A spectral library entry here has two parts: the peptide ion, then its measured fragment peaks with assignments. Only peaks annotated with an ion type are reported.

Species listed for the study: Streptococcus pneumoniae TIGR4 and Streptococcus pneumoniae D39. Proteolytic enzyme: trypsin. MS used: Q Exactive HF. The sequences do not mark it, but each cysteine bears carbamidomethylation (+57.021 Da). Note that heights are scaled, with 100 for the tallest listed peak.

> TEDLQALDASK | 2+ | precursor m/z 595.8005
84.081 26 imm. K-17
86.097 43 imm. L/I
101.072 24 imm. Q
129.102 35 y1-18
147.113 31 y1
203.102 100 a2
231.098 44 b2
242.153 22 int(LQ)
305.181 23 y3
328.118 18 b3-18
346.125 76 b3
420.204 23 y4
604.338 46 y6
Conf.: 99%